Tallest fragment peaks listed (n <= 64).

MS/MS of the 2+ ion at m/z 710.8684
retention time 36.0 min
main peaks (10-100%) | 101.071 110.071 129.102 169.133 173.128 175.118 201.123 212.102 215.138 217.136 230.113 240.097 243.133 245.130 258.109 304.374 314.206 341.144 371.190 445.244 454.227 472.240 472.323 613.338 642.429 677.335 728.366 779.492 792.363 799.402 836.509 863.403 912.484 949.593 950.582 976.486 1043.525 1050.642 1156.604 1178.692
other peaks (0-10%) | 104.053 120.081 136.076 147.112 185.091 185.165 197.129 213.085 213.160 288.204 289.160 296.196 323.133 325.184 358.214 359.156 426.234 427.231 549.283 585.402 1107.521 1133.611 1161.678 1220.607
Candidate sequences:
  TVLMLADQM[Oxidation]INR: almost certain, 99%
PTMs: oxidation on M9; Formula: C59H105N17O19S2; Calculated mass: 1419.7214 Da; Precursor mass error: +0.6 ppm; Explained intensity: 48%; Backbone bonds with an ion: 9 of 11; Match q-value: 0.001; Observed mass: 1419.722 Da; Stretches of unproven order: T1-V2, M9-I10
Fragment matches: 101.07 imm(Q); 104.05 imm(M); 173.13 a(2); 175.12 y(1); 201.12 b(2); 289.16 y(2); 296.20 b(3)-H2O; 314.21 b(3); 358.21 internal-LML; 427.23 b(4)-H2O; 445.24 b(4); 549.28 y(4); 613.34 y(5)-CH4SO; 677.34 y(5); 728.37 y(6)-CH4SO; 792.36 y(6); 799.40 y(7)-CH4SO; 863.40 y(7); 912.48 y(8)-CH4SO; 976.49 y(8); 1043.53 y(9)-CH4SO; 1107.52 y(9); 1156.60 y(10)-CH4SO; 1220.61 y(10)

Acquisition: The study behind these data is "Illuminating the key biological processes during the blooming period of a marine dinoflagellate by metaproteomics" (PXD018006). The sample was obtained from Prorocentrum donghaiense. Recorded for this sample: material: cells (field phytoplankton); setting: coastal sea, dinoflagellate bloom area; extract: tryptic peptides, high-pH reversed-phase fraction. The enzyme used for digestion was trypsin. Acquisition details: instrument Q Exactive HF, fragmentation HCD.